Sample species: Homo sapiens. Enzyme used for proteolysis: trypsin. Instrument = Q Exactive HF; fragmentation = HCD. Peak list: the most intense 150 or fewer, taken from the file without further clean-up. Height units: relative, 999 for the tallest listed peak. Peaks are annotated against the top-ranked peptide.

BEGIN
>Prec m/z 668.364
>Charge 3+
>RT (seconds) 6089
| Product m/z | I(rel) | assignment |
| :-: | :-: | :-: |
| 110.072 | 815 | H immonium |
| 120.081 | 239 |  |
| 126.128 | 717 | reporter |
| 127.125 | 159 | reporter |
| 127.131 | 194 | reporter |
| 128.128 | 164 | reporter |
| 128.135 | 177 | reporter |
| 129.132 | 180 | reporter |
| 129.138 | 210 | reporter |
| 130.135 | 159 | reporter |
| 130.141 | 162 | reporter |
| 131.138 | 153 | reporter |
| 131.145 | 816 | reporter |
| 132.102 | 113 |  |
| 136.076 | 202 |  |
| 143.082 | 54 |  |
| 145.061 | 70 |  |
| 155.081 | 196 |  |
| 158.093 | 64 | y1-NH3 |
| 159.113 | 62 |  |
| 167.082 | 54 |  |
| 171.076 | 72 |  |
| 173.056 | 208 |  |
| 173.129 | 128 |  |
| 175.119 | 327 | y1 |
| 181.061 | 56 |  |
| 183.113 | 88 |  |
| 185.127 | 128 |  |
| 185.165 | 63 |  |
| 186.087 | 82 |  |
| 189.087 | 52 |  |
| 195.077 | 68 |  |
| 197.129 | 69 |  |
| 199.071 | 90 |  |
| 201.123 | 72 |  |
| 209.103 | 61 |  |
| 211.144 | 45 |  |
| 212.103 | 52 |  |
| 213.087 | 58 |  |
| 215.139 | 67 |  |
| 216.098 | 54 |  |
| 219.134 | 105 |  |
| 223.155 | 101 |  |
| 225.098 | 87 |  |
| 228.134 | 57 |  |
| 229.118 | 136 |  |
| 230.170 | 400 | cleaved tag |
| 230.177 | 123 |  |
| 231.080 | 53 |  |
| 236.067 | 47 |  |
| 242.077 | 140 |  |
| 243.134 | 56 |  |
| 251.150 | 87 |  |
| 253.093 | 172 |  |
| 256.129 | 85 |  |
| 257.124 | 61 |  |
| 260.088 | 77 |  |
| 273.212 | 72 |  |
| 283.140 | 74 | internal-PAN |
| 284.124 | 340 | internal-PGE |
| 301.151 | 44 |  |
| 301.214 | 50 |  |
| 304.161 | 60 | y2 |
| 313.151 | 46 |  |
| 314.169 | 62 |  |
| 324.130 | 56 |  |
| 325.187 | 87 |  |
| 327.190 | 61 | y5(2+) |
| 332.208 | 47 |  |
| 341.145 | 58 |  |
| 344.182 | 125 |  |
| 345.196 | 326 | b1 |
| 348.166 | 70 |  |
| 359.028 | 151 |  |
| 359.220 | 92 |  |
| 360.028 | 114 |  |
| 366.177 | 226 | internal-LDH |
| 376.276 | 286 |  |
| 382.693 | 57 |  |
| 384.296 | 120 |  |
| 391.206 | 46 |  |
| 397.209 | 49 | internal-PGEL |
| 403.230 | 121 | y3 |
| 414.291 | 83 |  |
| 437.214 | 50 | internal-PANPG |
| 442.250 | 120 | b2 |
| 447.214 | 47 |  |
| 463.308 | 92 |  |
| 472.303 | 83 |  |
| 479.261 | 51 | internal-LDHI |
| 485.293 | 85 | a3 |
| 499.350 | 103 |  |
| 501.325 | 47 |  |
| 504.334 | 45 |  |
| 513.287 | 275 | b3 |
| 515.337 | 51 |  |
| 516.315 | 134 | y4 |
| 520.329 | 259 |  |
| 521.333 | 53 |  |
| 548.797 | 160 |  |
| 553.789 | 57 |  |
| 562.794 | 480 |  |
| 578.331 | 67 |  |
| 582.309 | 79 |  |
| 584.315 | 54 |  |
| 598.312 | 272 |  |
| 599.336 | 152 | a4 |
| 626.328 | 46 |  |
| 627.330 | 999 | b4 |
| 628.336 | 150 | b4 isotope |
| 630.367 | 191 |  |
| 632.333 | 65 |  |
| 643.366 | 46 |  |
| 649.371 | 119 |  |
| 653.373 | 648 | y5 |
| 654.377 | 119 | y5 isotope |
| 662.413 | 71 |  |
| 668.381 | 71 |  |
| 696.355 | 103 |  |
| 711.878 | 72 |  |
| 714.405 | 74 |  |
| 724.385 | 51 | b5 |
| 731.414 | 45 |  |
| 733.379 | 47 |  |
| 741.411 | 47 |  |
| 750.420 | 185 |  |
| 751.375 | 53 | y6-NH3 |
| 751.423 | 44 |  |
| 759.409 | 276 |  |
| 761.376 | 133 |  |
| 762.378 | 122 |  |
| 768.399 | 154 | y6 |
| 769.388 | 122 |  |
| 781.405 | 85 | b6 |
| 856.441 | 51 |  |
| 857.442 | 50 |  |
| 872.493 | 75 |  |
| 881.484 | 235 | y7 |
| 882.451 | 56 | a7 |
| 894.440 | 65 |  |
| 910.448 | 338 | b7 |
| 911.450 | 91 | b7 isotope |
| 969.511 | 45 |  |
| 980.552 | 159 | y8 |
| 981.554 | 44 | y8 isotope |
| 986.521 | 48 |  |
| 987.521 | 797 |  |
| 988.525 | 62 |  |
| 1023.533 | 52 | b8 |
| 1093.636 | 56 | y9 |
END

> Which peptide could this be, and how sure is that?
(tmt)-DPANPGELVLDHIVER
How sure: 99%